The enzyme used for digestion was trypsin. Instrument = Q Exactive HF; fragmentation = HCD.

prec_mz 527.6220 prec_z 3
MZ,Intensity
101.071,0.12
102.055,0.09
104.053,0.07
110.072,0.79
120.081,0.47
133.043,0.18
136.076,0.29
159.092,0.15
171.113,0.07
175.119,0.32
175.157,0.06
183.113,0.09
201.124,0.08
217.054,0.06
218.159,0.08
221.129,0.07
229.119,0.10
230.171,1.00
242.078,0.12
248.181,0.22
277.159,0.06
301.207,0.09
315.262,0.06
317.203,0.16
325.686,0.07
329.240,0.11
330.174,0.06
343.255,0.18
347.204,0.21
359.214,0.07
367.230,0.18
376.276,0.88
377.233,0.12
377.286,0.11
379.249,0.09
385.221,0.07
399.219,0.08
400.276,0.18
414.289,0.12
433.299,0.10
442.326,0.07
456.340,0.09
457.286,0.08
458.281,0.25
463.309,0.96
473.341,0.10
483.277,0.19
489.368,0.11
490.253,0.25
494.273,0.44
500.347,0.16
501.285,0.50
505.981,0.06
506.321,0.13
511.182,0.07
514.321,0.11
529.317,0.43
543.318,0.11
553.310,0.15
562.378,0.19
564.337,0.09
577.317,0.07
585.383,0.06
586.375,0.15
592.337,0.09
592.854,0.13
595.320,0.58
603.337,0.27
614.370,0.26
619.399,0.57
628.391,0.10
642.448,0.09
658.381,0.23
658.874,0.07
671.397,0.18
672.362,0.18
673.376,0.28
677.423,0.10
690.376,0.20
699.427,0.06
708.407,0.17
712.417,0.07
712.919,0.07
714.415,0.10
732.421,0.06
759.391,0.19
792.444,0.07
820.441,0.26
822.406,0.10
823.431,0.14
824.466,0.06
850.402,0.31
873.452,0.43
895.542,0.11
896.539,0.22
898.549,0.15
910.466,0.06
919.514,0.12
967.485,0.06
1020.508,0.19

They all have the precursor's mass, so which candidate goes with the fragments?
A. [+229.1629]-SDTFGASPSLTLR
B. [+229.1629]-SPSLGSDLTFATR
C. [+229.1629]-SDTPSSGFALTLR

Answer: B, [+229.1629]-SPSLGSDLTFATR. Matched b and y ions per candidate: 2 for A, 13 for B and 2 for C.

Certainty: 0.99
Ion assignments: y1 at 175.12, y3 at 347.20, y4 at 494.27, y5 at 595.32, y6 at 708.41, y7 at 823.43, y8 at 910.47, y9 at 967.49, b1 at 317.20, b3 at 501.29, b4 at 614.37, b5 at 671.40, b7 at 873.45, y3-NH3 at 330.17, b3-H2O at 483.28, a4 at 586.38, F immonium at 120.08, whole tag at 230.17